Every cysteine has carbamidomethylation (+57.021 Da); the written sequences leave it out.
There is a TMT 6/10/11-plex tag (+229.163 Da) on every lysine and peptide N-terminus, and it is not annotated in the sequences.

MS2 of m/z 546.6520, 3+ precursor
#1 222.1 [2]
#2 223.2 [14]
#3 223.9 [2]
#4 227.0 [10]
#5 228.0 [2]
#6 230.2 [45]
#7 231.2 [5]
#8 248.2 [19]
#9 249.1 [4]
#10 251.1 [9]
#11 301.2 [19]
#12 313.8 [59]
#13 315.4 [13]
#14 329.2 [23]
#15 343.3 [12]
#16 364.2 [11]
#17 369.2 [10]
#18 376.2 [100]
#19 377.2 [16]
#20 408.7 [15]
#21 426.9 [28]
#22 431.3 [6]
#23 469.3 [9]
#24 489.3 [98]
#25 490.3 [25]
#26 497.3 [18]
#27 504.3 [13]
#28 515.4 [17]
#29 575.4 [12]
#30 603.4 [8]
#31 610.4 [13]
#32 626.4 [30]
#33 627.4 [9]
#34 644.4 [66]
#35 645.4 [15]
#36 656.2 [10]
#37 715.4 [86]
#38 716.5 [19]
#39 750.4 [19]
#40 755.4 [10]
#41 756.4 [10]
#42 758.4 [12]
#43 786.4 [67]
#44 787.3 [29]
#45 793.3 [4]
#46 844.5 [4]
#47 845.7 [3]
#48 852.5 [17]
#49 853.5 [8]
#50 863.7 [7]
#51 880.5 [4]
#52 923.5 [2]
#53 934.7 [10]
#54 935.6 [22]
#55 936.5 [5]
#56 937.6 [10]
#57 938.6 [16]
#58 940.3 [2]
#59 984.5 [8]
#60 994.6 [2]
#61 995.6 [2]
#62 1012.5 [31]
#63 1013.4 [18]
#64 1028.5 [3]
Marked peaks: y1 at 376.2; y2 at 489.3; b4 at 715.4; b5 at 786.4; b3 at 644.4; y3^2+ at 313.8; b7 at 1012.5; y3 at 626.4; b5 isotope at 787.3; y5^2+ at 426.9; y2 isotope at 490.3; b1 at 329.2; b4 isotope at 716.5; a1 at 301.2; b7 isotope at 1013.4; b2-18 at 497.3; y5 at 852.5; b2 at 515.4; y1 isotope at 377.2; b3 isotope at 645.4; b8^2+ at 575.4; y4 at 755.4; y3 isotope at 627.4; y5 isotope at 853.5; y6 at 923.5; y7 at 994.6
Assignment: VWEAAPEHIK
Assignment confidence: near certain
PTMs: only the fixed ones
Formula: C71[13C]8H122N16[15N]2O19
Calculated mass: 1636.9343 Da
Mass error: -0.1 ppm
Bond coverage: 9 of 9
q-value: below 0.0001
Source protein: 17-beta-hydroxysteroid dehydrogenase type 6 (Hsd17b6, Q9R092)
Protein positions: 226-235
Species: Mus musculus

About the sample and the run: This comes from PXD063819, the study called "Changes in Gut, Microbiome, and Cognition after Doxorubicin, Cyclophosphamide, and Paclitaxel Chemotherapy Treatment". Organism: Mus musculus. Protein cleavage by trypsin. MS used: Orbitrap Eclipse. Low-resolution MS/MS; allow 0.5 m/z on fragment masses.